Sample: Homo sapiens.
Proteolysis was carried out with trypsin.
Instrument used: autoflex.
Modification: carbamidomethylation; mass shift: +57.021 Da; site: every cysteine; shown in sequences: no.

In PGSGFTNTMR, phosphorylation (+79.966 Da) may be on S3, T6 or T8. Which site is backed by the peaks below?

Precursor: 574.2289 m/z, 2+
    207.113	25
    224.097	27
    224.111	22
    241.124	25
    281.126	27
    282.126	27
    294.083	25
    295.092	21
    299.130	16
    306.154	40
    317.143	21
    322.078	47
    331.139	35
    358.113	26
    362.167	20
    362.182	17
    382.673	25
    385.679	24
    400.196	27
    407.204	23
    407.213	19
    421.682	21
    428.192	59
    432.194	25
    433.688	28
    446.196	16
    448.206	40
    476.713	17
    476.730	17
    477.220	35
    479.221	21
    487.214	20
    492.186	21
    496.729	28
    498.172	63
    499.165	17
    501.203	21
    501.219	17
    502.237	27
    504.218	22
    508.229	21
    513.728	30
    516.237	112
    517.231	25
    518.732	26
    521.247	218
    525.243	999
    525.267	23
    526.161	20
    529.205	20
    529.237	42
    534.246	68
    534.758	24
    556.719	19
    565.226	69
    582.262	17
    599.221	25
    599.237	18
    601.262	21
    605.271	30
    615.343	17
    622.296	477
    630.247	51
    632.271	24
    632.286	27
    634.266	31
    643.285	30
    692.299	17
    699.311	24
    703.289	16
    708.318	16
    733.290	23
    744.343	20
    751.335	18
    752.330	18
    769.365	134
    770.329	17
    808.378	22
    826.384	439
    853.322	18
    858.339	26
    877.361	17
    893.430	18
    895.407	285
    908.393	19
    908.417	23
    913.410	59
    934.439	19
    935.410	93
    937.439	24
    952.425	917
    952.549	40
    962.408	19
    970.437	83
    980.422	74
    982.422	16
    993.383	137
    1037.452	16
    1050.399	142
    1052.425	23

It is on S3, making the peptide PGS(+79.97)GFTNTMR. ion(s): y5 at 622.296, y6 at 769.365 and y7 at 826.384 | fits: S3 | does not fit: T6. The evidence from y4 at 521.247, y5 at 622.296 and y7 at 826.384 fits S3 and not T8.

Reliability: confident, 99%
Fragment ions: 306.15 -> y2; 407.20 -> y3; 521.25 -> y4; 622.30 -> y5; 769.37 -> y6; 826.38 -> y7; 993.38 -> y8; 1050.40 -> y9; 322.08 -> b3; 526.16 -> b5; 504.22 -> y4-NH3; 605.27 -> y5-NH3; 752.33 -> y6-NH3; 808.38 -> y7-H2O; 895.41 -> y8-H3PO4; 448.21 -> y8-H3PO4++; 952.43 -> y9-H3PO4; 476.71 -> y9-H3PO4++; 224.10 -> b3-H3PO4; 281.13 -> b4-H3PO4; 428.19 -> b5-H3PO4; 529.24 -> b6-H3PO4; 643.29 -> b7-H3PO4; 294.08 -> a3; 498.17 -> a5; 525.24 -> p-H3PO4++; 565.23 -> p-H2O++; 317.14 -> int(TNT)